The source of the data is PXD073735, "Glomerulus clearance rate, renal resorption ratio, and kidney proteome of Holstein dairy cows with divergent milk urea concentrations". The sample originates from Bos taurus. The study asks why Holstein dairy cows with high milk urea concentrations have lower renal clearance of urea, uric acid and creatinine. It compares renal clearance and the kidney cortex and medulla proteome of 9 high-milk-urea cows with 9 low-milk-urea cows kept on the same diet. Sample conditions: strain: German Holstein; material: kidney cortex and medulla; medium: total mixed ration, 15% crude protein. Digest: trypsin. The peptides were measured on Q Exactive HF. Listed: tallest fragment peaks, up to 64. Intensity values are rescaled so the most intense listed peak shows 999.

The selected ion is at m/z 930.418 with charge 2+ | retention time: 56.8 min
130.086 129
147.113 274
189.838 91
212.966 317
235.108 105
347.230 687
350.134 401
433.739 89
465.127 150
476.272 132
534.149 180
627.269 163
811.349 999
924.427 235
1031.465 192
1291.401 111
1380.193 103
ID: YADLTEDQLPSC(triox)ESLK (probable)
Modifications: trioxidation on C12 | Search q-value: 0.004 | Species: Bos taurus | Residues the ladder does not order: Y1-A2, L4-Q8, P10-S11, S14-L15
What each peak is: 811.349 (y7); 347.230 (y3); 350.134 (b3); 147.113 (y1); 924.427 (y8); 1031.465 (b9-H2O); 627.269 (y5); 465.127 (internal PSC(triox)E); 476.272 (y4); 130.086 (y1-NH3); 235.108 (b2)